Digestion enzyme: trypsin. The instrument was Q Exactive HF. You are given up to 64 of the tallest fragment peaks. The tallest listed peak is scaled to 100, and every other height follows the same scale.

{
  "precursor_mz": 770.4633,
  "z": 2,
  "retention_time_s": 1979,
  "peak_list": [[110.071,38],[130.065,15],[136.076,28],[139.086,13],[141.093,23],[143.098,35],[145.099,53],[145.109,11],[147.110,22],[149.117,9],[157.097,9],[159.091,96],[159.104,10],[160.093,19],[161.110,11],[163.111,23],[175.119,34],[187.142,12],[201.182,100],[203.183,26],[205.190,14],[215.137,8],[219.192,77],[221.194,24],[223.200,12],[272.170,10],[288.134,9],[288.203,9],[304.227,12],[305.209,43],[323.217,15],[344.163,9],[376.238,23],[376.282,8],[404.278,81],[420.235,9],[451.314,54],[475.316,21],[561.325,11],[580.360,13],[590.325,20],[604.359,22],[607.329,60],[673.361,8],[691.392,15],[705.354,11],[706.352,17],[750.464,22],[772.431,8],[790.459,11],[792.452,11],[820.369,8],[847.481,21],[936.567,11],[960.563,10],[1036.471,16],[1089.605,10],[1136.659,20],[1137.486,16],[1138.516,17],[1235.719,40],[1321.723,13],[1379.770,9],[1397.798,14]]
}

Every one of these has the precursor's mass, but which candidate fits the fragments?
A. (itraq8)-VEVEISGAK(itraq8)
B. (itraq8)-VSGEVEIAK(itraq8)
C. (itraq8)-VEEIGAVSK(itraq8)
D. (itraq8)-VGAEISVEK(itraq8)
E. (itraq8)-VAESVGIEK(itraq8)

Selected: E, (itraq8)-VAESVGIEK(itraq8).

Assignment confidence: 0.99
Labelled peaks: 451.314 -> y1, 580.360 -> y2, 750.464 -> y4, 936.567 -> y6, 404.278 -> b1, 475.316 -> b2, 604.359 -> b3, 691.392 -> b4, 790.459 -> b5, 847.481 -> b6, 960.563 -> b7, 1089.605 -> b8, 376.282 -> a1